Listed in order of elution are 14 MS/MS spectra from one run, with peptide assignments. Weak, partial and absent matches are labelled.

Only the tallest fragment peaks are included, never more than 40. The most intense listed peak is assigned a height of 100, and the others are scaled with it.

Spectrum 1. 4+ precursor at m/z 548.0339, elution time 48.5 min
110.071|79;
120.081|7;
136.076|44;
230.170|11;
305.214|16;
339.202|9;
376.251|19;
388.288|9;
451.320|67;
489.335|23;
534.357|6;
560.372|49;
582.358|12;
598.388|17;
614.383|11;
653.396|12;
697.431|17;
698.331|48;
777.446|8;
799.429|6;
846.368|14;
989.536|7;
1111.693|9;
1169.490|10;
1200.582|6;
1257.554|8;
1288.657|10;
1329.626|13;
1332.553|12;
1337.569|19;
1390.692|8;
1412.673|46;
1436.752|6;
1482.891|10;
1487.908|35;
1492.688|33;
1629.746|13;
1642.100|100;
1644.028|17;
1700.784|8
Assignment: [+304.2071]-AIAHYEQSADYYK[+304.2071] + a sodium ion in place of a proton (+21.982 Da) (site open)
P(correct): 90%
Neutral mass: 2188.106 Da
Identified fragments:
  451.320 y1
  614.383 y2
  777.446 y3
  1200.582 y7
  1329.626 y8
  1492.688 y9
  1629.746 y10
  1700.784 y11
  376.251 b1
  489.335 b2
  560.372 b3
  697.431 b4
  989.536 b6
  1412.673 b10
  698.331 b10-NH3 2+
  110.071 H immonium
  136.076 Y immonium
  305.214 tag ion

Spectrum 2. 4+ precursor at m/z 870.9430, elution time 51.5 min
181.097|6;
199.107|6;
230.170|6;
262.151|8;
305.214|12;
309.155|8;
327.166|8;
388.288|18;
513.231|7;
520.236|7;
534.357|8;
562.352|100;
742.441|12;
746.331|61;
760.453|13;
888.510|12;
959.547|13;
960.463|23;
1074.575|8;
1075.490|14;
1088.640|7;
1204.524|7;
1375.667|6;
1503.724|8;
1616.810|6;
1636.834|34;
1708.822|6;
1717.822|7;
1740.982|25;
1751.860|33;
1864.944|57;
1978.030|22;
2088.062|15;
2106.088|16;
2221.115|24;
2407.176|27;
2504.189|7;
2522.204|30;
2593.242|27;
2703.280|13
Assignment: K[+304.2071]EPTQADGEDQILDK[+304.2071]EDTLPEEESR
P(correct): 85%
Runners-up: [+304.2071]-KEPTQADGEDQILDK[+304.2071]EDTLPEEESR (15%)
The doubt is over which residue is modified.
Modifications: a TMTpro tag on K1 and a TMTpro tag on K15; Monoisotopic mass: 3479.7401 Da; Precursor mass error: +0.8 ppm; Intensity explained: 91%; Taxon: Rattus norvegicus; Neutral mass: 3479.743 Da
Identified fragments for the leading candidate:
  262.151 y2
  520.236 y4
  746.331 y6
  960.463 y8
  1075.490 y9
  1204.524 y10
  1636.834 y11
  1751.860 y12
  1864.944 y13
  1978.030 y14
  2106.088 y15
  2221.115 y16
  2407.176 y18
  2522.204 y19
  2593.242 y20
  562.352 b2
  760.453 b4
  888.510 b5
  959.547 b6
  1074.575 b7
  1375.667 b10
  1503.724 b11
  1616.810 b12
  2088.062 y15-H2O
  2504.189 y19-H2O
  2703.280 y21-H2O
  742.441 b4-H2O
  534.357 a2
  181.097 internal PT-H2O
  199.107 internal PT
  309.155 internal PTQ-H2O
  327.166 internal PTQ
  513.231 internal PTQAD
  305.214 tag ion

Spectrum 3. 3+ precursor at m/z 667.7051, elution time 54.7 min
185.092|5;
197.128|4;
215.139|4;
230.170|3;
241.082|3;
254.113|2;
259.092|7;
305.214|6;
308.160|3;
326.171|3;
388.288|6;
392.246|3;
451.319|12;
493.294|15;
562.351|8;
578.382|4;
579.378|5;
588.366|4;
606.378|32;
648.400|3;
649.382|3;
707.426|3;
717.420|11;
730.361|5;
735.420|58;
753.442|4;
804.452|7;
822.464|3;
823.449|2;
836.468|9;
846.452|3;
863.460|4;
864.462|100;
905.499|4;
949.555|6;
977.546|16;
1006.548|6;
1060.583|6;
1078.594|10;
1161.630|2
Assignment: [+304.2071]-STIEEITTS[-18.0106]SSQK[+304.2071]
P(correct): 65%
Runners-up: [+304.2071]-STIEEITT[-18.0106]SSSQK[+304.2071] (20%)
The doubt is over which residue is modified.
Taxon: Rattus norvegicus; Neutral mass: 2000.093 Da
Identified fragments for the leading candidate:
  451.319 y1
  579.378 y2
  753.442 y4
  822.464 y5
  392.246 b1
  493.294 b2
  606.378 b3
  735.420 b4
  864.462 b5
  977.546 b6
  1078.594 b7
  562.351 y2-NH3
  648.400 y3-H2O
  649.382 y3-NH3
  804.452 y5-H2O
  905.499 y6-H2O
  1006.548 y7-H2O
  588.366 b3-H2O
  846.452 b5-H2O
  1060.583 b7-H2O
  1161.630 b8-H2O
  578.382 a3
  707.426 a4
  836.468 a5
  949.555 a6
  197.128 internal TI-H2O
  215.139 internal TI
  241.082 internal EE-H2O
  259.092 internal EE
  305.214 tag ion

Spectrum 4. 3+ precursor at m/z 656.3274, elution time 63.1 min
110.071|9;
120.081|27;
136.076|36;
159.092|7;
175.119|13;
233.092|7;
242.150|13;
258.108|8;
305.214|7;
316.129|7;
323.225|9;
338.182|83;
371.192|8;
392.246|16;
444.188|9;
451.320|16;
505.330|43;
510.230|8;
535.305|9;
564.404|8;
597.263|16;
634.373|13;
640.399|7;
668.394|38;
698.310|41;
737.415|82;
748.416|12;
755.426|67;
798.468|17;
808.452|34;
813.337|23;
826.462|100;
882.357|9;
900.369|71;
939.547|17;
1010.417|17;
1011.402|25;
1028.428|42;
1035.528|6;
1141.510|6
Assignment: [+304.2071]-SLYSAIQSDTSGDYR
P(correct): 99%
Modifications: a TMTpro tag on the N-terminus; Monoisotopic mass: 1965.9604 Da; Precursor mass error: -0.0 ppm; Intensity explained: 84%; Taxon: Rattus norvegicus; Neutral mass: 1965.960 Da
Identified fragments:
  175.119 y1
  338.182 y2
  510.230 y4
  597.263 y5
  698.310 y6
  813.337 y7
  900.369 y8
  1028.428 y9
  1141.510 y10
  392.246 b1
  505.330 b2
  668.394 b3
  755.426 b4
  826.462 b5
  939.547 b6
  882.357 y8-H2O
  1010.417 y9-H2O
  1011.402 y9-NH3
  737.415 b4-H2O
  808.452 b5-H2O
  640.399 a3
  798.468 a5
  242.150 internal IQ
  136.076 Y immonium
  305.214 tag ion

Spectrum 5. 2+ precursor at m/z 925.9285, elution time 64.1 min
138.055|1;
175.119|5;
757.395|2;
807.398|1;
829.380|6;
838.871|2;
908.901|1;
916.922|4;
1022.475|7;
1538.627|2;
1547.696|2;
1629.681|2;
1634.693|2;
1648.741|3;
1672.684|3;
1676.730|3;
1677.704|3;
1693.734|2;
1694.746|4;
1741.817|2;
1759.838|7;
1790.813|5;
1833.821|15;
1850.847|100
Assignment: [+304.2071]-LC[+57.0215]NDLMSC[+57.0215]VQER + a sodium ion in place of a proton (+21.982 Da) (site open)
P(correct): 40%
Neutral mass: 1849.842 Da
Identified fragments:
  175.119 y1
  1022.475 y8
  829.380 b4
  1547.696 b10
  1676.730 b11
  1648.741 a11
  916.922 precursor-H2O 2+
  1850.847 precursor

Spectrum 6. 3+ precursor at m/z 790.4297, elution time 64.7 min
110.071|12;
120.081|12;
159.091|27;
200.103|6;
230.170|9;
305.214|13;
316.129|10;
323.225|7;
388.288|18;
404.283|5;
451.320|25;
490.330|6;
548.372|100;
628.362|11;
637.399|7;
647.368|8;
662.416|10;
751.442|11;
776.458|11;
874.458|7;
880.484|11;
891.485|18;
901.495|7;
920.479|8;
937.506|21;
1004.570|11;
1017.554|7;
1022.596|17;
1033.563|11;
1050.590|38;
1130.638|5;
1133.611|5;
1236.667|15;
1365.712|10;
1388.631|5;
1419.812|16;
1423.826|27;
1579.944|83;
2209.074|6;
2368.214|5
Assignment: K[+304.2071]GFNEGLWEIDNNPK[+304.2071]
P(correct): 80%
Runners-up: [+304.2071]-KGFNEGLWEIDNNPK[+304.2071] (20%)
The doubt is over which residue is modified.
Taxon: Rattus norvegicus; Neutral mass: 2368.267 Da
Identified fragments for the leading candidate:
  451.320 y1
  548.372 y2
  662.416 y3
  776.458 y4
  891.485 y5
  1004.570 y6
  1133.611 y7
  490.330 b2
  637.399 b3
  751.442 b4
  880.484 b5
  937.506 b6
  1050.590 b7
  1236.667 b8
  1365.712 b9
  874.458 y5-NH3
  920.479 b6-NH3
  1033.563 b7-NH3
  1022.596 a7
  316.129 internal WE
  120.081 F immonium
  159.091 W immonium
  305.214 tag ion

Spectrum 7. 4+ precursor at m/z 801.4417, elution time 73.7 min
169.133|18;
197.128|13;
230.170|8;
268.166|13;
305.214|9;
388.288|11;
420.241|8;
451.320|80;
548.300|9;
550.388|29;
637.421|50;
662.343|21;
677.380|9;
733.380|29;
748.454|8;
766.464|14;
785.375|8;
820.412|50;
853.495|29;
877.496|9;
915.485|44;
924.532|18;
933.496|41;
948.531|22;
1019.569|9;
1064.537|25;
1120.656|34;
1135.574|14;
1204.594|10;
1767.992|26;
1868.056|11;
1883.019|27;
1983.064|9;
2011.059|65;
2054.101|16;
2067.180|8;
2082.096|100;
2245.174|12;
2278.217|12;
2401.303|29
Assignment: [+304.2071]-DQNASIMASLK[+304.2071]N[+0.9840]EAPVASESVK[+304.2071]
P(correct): 95%
Modifications: a TMTpro tag on the N-terminus, a TMTpro tag on K11, deamidation on N12 and a TMTpro tag on K22; Monoisotopic mass: 3201.7373 Da; Precursor mass error: +0.1 ppm; Intensity explained: 67%; Taxon: Rattus norvegicus; Neutral mass: 3201.738 Da
Identified fragments:
  451.320 y1
  550.388 y2
  637.421 y3
  766.464 y4
  853.495 y5
  924.532 y6
  1120.656 y8
  1868.056 y12
  420.241 b1
  548.300 b2
  662.343 b3
  733.380 b4
  820.412 b5
  933.496 b6
  1064.537 b7
  1135.574 b8
  1767.992 b11
  1883.019 b12
  748.454 y4-H2O
  915.485 b6-H2O
  1204.594 b9-H2O
  169.133 internal PV-CO
  197.128 internal PV
  268.166 internal APV
  677.380 internal K[+304.2071]N[+0.9840]E
  305.214 tag ion

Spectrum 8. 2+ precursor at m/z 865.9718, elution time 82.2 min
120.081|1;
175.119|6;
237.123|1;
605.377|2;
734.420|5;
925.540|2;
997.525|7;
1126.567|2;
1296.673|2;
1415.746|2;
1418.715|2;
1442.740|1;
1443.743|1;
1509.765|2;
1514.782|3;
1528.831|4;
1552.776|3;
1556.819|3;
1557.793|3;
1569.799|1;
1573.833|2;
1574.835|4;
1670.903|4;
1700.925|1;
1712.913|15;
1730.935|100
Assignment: [+304.2071]-VQSLQDEVAFLR plus a sodium ion in place of a proton (+21.982 Da), site not determined
P(correct): 40%
Neutral mass: 1729.929 Da
Identified fragments:
  175.119 y1
  605.377 y5
  734.420 y6
  997.525 b6
  1126.567 b7
  1296.673 b9
  1443.743 b10
  1556.819 b11
  1415.746 a10
  1528.831 a11
  1730.935 precursor
  120.081 F immonium

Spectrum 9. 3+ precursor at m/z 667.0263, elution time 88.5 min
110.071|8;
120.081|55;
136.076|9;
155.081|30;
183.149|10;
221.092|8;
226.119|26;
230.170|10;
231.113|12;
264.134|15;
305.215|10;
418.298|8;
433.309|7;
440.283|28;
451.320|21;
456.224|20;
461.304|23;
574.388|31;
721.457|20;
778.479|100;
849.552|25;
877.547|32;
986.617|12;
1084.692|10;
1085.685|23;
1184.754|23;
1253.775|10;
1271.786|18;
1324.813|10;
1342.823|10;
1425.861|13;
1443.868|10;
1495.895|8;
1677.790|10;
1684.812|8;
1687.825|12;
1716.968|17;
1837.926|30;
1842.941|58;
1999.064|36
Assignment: unassigned
Neutral mass: 1998.057 Da

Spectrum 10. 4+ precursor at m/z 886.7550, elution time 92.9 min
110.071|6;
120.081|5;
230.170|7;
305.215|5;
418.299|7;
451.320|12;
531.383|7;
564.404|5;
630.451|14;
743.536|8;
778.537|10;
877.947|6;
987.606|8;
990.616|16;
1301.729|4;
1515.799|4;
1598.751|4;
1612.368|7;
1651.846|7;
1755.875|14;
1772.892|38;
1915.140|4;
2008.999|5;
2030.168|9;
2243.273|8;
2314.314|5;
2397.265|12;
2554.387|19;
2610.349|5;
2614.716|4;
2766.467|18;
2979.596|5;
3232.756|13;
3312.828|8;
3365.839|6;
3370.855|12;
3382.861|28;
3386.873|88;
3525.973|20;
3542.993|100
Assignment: [+304.2071]-LLVLEDENANVDEVELK[+304.2071]PDTLIK[+304.2071] + a sodium ion in place of a proton (+21.982 Da) (site open)
P(correct): 90%
Taxon: Rattus norvegicus; Neutral mass: 3542.991 Da
Identified fragments:
  451.320 y1
  564.404 y2
  778.537 y4
  990.616 y6
  2030.168 y12
  2243.273 y14
  2314.314 y15
  418.299 b1
  531.383 b2
  630.451 b3
  743.536 b4
  987.606 b6
  1301.729 b9
  1651.846 b12
  2008.999 b15
  2554.387 b17
  2766.467 b19
  305.215 tag ion

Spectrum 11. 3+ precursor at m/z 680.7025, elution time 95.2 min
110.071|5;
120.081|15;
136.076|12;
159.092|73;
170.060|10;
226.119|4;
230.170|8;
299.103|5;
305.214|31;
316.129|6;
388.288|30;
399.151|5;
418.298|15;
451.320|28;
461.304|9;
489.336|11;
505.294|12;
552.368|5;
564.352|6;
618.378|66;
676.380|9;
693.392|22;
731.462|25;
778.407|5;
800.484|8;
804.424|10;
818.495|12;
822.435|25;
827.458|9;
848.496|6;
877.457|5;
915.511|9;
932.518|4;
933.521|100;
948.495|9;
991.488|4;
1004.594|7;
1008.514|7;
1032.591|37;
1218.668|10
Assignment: [+304.2071]-LAEISDVWEE[-18.0106]MK[+304.2071]
P(correct): 55%
Runners-up: [+304.2071]-LAEISDVWE[-18.0106]EMK[+304.2071] (5%)
The doubt is over which residue is modified.
Neutral mass: 2039.086 Da
Identified fragments for the leading candidate:
  451.320 y1
  693.392 y3
  822.435 y4
  1008.514 y5
  418.298 b1
  489.336 b2
  618.378 b3
  731.462 b4
  818.495 b5
  933.521 b6
  1032.591 b7
  1218.668 b8
  564.352 y2-H2O
  804.424 y4-H2O
  991.488 y5-NH3
  800.484 b5-H2O
  915.511 b6-H2O
  1004.594 a7
  316.129 internal WE
  159.092 W immonium
  305.214 tag ion

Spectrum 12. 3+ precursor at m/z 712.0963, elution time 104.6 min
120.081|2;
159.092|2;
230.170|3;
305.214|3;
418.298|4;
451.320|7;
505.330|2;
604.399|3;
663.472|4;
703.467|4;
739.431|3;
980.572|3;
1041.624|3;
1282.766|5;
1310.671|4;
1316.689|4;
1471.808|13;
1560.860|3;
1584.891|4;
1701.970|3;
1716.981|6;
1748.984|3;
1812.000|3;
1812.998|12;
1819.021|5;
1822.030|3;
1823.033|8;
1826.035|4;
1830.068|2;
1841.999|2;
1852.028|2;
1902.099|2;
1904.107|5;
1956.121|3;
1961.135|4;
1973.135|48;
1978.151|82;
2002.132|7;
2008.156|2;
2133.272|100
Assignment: [+304.2071]-LSSFIGAIAIGDLVK[+304.2071], carrying a sodium ion in place of a proton (+21.982 Da) at an undetermined site
P(correct): 40%
Neutral mass: 2133.267 Da
Identified fragments:
  451.320 y1
  663.472 y3
  1041.624 y7
  1282.766 y10
  1716.981 y14
  418.298 b1
  505.330 b2
  739.431 b4
  980.572 b7
  1471.808 b12
  1584.891 b13
  120.081 F immonium
  305.214 tag ion

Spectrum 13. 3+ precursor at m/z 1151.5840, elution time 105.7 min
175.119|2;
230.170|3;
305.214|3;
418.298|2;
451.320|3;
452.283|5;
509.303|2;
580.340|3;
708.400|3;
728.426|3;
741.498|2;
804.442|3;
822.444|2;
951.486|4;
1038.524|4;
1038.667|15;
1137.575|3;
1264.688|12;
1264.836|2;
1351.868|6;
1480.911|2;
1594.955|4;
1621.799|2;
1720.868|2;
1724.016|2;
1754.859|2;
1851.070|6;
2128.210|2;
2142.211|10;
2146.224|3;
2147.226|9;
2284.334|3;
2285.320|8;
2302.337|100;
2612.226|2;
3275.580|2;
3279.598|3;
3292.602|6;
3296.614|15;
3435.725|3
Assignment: [+304.2071]-LEQEFGEYFTAIVQGDSLEEIYNK[+304.2071], carrying a sodium ion in place of a proton (+21.982 Da) at an undetermined site
P(correct): 40%
Neutral mass: 3451.730 Da
Identified fragments:
  451.320 y1
  728.426 y3
  1621.799 y11
  1720.868 y12
  418.298 b1
  804.442 b4
  1137.575 b7
  2612.226 b20
  305.214 tag ion

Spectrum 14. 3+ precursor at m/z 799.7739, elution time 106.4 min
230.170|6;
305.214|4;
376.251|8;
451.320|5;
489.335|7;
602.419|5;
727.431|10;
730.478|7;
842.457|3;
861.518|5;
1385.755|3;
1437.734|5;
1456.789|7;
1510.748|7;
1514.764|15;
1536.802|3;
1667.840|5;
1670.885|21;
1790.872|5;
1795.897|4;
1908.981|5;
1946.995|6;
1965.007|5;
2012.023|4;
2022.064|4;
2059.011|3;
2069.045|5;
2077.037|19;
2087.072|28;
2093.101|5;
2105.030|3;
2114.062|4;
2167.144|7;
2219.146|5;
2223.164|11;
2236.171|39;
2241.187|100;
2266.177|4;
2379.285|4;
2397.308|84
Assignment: not identified
Neutral mass: 2396.300 Da

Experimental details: Source species: Rattus norvegicus. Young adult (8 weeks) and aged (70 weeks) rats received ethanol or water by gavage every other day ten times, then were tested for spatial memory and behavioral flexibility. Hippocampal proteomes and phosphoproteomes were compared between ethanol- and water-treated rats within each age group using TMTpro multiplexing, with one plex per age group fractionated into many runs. Sample details: material: hippocampus; time: young adult (8 weeks old at start); tmt mix: ethanol gavage and water gavage rats; fraction: 24. Enzymatic digestion was performed using trypsin. Acquisition was done on Q Exactive HF.